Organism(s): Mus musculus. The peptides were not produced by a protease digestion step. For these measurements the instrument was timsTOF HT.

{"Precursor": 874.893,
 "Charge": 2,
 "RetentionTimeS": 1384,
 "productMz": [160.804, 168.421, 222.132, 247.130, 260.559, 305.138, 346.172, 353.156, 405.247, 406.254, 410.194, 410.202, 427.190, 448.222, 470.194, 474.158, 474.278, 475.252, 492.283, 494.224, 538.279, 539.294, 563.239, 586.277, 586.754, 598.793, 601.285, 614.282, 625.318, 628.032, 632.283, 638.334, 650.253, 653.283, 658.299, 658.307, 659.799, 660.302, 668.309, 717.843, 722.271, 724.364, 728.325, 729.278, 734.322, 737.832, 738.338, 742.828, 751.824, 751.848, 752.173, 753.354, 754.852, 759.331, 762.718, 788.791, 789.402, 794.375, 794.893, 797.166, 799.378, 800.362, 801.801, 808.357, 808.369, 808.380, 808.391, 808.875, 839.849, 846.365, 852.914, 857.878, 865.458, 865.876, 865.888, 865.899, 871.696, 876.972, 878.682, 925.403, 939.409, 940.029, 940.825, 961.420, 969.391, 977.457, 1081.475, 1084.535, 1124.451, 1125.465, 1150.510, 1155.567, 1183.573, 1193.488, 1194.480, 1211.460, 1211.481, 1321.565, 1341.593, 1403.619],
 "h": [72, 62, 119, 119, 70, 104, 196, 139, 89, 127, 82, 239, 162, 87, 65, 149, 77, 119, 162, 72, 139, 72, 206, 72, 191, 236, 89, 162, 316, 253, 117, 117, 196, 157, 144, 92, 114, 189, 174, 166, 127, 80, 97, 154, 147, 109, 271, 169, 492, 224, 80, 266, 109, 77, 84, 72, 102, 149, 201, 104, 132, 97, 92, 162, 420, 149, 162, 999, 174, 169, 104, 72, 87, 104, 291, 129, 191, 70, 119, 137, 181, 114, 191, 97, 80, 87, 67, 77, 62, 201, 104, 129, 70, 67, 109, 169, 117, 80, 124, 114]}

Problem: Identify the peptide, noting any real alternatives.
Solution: {"HSQGTFTSDYSKYLD": "near certain, 99%"}

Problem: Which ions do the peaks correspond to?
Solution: 247.130 y2 | 353.156 b3 | 405.247 internal KYL | 410.194 y3 | 494.224 internal DYSK | 538.279 y4 | 625.318 y5 | 658.299 b6 | 742.828 b13-H2O++ | 751.824 b13++ | 759.331 b7 | 799.378 b14-H2O++ | 808.369 b14++ | 846.365 b8 | 865.888 precursor-H2O++ | 1124.451 b10 | 1193.488 b11-H2O | 1194.480 b11-NH3 | 1211.481 b11 | 1321.565 b12-H2O

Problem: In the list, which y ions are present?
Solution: y2, y3, y4 and y5.

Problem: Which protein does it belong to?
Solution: Pro-glucagon (Gcg, P55095), residues 53 to 67.

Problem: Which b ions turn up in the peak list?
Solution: b3, b6, b7, b8, b10, b11, b13 and b14.

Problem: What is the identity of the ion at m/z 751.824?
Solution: That peak, m/z 751.824, is b13++: the first 13 residues (HSQGTFTSDYSKY), charge 2+.